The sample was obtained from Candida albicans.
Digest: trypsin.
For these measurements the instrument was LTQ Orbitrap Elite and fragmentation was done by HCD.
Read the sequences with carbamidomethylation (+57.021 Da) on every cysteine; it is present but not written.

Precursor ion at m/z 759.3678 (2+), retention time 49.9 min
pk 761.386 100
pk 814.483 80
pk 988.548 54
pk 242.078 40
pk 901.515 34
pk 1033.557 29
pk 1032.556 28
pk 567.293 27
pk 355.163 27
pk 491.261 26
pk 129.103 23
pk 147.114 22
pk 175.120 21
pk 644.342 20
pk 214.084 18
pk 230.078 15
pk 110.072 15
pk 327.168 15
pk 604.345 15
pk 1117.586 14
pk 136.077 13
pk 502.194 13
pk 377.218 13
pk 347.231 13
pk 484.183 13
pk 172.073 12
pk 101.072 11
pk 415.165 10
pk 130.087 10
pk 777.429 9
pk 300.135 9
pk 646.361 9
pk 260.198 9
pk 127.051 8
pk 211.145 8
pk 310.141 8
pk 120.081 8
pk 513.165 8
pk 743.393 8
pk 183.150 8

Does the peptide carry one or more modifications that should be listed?
No, there is none to report.

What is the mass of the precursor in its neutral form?
It is 1516.721 Da, since (m/z − 1.00728) × 2 gives that value.

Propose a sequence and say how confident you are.
1. GNDNESSPLLNTTR	0.99

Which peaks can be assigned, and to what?
172.073 -> b2+ | 175.120 -> y1+ | 377.218 -> y3+ | 491.261 -> y4+ | 513.165 -> b5-NH3+ | 604.345 -> y5+ | 814.483 -> y7+ | 901.515 -> y8+ | 988.548 -> y9+ | 1117.586 -> y10+